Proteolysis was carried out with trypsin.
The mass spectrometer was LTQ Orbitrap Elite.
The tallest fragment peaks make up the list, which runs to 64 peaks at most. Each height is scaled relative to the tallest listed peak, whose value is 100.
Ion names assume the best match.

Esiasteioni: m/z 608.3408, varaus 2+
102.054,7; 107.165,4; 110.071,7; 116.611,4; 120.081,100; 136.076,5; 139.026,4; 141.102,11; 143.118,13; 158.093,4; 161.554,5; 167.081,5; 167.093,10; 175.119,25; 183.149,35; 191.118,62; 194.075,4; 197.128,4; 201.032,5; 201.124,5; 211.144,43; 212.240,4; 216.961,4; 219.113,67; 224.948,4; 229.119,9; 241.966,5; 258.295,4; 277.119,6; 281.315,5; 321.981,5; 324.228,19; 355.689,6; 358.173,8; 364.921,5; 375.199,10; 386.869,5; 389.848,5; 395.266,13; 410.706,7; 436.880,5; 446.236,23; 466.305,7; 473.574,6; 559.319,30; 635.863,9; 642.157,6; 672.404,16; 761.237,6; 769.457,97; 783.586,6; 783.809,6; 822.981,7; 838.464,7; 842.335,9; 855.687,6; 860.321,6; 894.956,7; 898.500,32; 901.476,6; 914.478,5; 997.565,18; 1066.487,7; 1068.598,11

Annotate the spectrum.
102.054 E immonium, 120.081 F immonium, 158.093 y1-NH3, 175.119 y1, 183.149 internal PL-CO, 191.118 a2, 201.124 internal VE-CO, 211.144 internal PL, 219.113 b2, 229.119 internal VE, 324.228 internal PLI, 358.173 y3-NH3, 375.199 y3, 395.266 internal PLIA, 446.236 y4, 466.305 internal PLIAA, 559.319 y5, 672.404 y6, 769.457 y7, 898.500 y8, 997.565 y9, 1068.598 y10

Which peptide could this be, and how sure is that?
FAVEPLIAAER - 0.99

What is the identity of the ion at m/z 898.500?
Ion y8 is the peak at m/z 898.500: the last 8 residues (EPLIAAER), charge 1+.

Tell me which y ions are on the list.
y1, y3, y4, y5, y6, y7, y8, y9 and y10.

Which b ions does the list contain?
b2.

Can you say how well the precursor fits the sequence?
The theoretical m/z is 608.3402, which gives an error of +0.9 ppm.